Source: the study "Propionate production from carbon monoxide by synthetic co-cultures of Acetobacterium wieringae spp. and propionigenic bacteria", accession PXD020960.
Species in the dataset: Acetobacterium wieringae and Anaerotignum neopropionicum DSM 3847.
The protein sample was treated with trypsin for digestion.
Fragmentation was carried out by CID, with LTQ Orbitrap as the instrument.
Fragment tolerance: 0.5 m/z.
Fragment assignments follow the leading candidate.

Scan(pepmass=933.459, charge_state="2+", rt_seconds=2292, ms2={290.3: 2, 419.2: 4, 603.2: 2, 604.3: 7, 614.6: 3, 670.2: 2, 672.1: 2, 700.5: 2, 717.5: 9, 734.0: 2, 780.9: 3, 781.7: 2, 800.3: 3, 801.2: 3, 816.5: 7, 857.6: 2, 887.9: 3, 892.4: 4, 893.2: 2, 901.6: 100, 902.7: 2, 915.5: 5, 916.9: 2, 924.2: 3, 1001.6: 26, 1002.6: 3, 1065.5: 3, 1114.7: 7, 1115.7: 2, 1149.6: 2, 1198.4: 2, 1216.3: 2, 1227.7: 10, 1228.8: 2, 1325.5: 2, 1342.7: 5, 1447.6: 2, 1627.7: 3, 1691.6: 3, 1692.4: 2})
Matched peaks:
419.2  y3
604.3  y5
717.5  y6
816.5  y7
1001.6  y9
1114.7  y10
1227.7  y11
614.6  y11^2
1342.7  y12
780.9  y14^2
1149.6  b11
1002.6  y9 isotope
1115.7  y10 isotope
1228.8  y11 isotope
Proposed peptide: M[Oxidation]SASMDLIGQVLGKEDR (high, 95%); alternatively MSASM[Oxidation]DLIGQVLGKEDR (very low, 5%)
The doubt is over which residue is modified.
Mods: oxidation on M1
Bonds covered: 9 of 16
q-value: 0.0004
Order not fixed by the main ion series: M1-A3, S4-M5, G9-Q10, G13-K14, E15-R17